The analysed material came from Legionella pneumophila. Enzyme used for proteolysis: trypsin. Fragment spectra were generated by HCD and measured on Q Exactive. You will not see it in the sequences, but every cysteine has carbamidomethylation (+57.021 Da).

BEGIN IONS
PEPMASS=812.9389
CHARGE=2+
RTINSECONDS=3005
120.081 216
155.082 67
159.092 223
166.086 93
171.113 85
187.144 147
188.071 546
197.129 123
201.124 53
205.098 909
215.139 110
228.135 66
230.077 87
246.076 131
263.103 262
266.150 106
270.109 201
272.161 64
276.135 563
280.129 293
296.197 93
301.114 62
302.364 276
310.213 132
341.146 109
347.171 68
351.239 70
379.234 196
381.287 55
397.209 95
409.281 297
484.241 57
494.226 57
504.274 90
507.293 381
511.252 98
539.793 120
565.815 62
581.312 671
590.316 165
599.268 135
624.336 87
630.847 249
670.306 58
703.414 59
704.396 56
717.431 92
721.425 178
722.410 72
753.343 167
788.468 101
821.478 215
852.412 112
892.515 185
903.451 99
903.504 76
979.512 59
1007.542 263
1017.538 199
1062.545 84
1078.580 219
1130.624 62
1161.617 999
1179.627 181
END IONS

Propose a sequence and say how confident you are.
VPVLPESVADATVAAW
Posterior probability: 0.99

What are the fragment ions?
m/z 159.092: immonium W
m/z 197.129: b2+
m/z 205.098: y1+
m/z 272.161: int. ATV
m/z 276.135: y2+
m/z 296.197: b3+
m/z 310.213: int. PVL
m/z 347.171: y3+
m/z 381.287: a4+
m/z 409.281: b4+
m/z 484.241: int. PESVA
m/z 599.268: int. PESVAD
m/z 704.396: b7-H2O+
m/z 722.410: b7+
m/z 821.478: b8+
m/z 892.515: b9+
m/z 903.451: y9+
m/z 1007.542: b10+
m/z 1078.580: b11+
m/z 1161.617: b12-H2O+
m/z 1179.627: b12+